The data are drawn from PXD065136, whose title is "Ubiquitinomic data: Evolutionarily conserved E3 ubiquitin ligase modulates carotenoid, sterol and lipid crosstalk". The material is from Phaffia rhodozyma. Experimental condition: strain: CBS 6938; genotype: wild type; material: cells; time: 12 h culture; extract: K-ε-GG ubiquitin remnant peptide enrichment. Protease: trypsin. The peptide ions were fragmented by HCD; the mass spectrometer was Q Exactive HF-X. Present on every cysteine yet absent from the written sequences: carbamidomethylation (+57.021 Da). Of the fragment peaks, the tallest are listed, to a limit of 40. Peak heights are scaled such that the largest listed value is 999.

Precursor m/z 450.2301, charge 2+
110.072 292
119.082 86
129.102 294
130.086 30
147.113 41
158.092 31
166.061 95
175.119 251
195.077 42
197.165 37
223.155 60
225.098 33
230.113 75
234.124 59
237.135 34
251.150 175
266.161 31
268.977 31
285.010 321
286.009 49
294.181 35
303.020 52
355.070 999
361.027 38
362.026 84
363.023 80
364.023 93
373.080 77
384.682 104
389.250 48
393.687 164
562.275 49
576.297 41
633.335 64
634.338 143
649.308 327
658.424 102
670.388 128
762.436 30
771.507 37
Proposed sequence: LHSNLCR (0.99)
Formula: C36H62N14O11S; Explained intensity: 30%; Protein: Phenylalanine--tRNA ligase beta subunit (A0A0F7SK82); Residues the ladder does not order: N4-C6
Fragment assignments:
* 175.119 = y1
* 562.275 = y4
* 649.308 = y5
* 393.687 = y6(2+)
* 251.150 = b2
* 158.092 = y1-17
* 384.682 = y6-18(2+)
* 223.155 = a2
* 110.072 = imm(H)